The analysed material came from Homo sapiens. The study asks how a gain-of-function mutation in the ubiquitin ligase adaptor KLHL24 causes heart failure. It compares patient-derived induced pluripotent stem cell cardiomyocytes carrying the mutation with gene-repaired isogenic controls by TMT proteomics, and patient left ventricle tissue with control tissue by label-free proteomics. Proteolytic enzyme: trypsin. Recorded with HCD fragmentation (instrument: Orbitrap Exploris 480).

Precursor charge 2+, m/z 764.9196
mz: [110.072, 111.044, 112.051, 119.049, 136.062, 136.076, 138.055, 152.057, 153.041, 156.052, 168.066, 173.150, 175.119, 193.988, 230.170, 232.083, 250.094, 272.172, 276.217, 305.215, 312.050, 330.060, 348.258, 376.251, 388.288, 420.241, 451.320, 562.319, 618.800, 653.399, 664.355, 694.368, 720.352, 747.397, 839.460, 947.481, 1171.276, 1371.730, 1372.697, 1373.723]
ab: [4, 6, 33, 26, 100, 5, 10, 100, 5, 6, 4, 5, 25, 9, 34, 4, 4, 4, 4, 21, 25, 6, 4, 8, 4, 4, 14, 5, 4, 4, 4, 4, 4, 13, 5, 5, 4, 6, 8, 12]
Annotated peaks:
m/z 451.32: y1 +K(+304.21)
m/z 653.40: y3 +AM
m/z 839.46: y5 +GE
m/z 420.24: y5^2
m/z 376.25: b1 +(+304.21)-A
m/z 562.32: b3 +GE
m/z 747.40: b5 +QG
m/z 947.48: b7 +EA
m/z 348.26: a1
m/z 305.22: whole tag
Top hit: (+304.21)-AGEQGEAMK(+304.21)
Assignment confidence: 0.90
Modifications: a TMTpro tag on the N-terminus and a TMTpro tag on K9; Theoretical neutral mass: 1527.8212 Da; Precursor mass error: +2.2 ppm; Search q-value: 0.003; Protein: Protein PRRC2B (PRRC2B, Q5JSZ5); Protein positions: 1522-1530; Taxon: Homo sapiens; Precursor neutral mass: 1527.825 Da; Order not fixed by the main ion series: G2-E3